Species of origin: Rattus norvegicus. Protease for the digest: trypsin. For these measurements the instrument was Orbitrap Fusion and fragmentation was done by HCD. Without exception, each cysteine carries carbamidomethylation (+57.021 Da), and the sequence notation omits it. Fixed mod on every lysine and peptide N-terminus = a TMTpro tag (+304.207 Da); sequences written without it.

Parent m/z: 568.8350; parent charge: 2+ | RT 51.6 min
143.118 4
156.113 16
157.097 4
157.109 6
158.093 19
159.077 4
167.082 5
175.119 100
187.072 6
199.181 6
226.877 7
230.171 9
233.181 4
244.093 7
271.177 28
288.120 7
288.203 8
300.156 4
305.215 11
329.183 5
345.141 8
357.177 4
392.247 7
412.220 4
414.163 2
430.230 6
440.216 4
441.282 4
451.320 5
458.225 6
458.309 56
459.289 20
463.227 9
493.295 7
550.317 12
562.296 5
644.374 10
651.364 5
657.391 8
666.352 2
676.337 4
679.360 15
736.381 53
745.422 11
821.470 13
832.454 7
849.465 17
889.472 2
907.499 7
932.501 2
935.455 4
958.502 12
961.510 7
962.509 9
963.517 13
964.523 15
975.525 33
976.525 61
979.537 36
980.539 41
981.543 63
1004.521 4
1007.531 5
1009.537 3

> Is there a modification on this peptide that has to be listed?
No reportable modification.

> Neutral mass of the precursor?
1135.655 Da. Working: subtract the proton mass 1.00728 from the m/z, then multiply by 2.

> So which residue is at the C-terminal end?
That is arginine (R).

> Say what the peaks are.
157.109 y1-18, 158.093 y1-17, 175.119 y1, 244.093 internal-GEG, 271.177 y2-17, 288.120 internal-TGE, 288.203 y2, 300.156 internal-EGI, 305.215 tag ion, 345.141 internal-TGEG, 357.177 internal-GEGI, 392.247 b1, 441.282 y4-17, 458.309 y4, 493.295 b2, 550.317 b3, 644.374 y6, 651.364 a4, 679.360 b4, 736.381 b5, 745.422 y7, 821.470 a6, 849.465 b6

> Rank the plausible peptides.
1. STGEGIIR (near certain)

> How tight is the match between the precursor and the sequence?
Theory gives m/z 568.8334; the error is then +2.9 ppm.

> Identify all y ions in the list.
y1, y2, y4, y6 and y7.